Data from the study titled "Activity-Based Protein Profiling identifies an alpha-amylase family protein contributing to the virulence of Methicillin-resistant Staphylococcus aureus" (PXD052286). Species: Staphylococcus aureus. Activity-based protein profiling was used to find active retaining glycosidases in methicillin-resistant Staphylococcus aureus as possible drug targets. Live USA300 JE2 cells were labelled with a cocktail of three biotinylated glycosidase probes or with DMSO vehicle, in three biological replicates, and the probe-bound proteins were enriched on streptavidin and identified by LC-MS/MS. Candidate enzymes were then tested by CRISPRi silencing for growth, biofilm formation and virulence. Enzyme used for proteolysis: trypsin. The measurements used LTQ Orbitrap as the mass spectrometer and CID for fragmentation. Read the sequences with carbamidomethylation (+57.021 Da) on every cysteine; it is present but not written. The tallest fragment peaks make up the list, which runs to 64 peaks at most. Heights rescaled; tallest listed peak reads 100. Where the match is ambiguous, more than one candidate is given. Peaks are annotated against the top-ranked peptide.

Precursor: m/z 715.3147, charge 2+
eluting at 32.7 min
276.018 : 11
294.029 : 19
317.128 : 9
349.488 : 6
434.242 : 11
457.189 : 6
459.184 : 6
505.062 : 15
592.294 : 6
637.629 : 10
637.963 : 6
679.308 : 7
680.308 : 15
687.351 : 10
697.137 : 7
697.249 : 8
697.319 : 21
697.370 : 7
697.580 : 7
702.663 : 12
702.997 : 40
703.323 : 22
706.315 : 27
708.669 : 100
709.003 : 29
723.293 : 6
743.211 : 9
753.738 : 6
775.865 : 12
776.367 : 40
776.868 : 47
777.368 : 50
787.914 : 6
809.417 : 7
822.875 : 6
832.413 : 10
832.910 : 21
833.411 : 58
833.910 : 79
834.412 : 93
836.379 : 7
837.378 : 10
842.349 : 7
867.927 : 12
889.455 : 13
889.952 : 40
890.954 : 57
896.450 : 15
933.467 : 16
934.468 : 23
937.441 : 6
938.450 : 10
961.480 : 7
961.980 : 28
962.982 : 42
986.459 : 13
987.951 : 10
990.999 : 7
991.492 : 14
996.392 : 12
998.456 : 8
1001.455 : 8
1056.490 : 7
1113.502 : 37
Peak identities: 434.242 y3+, 809.417 y6+, 896.450 y7+, 1056.490 y8+, 1113.502 y9+, 317.128 b3+, 996.392 b9+, 706.315 parent-H2O++
Candidate: CGVGCSFEVWTK (0.80)
Precursor neutral mass: 1428.615 Da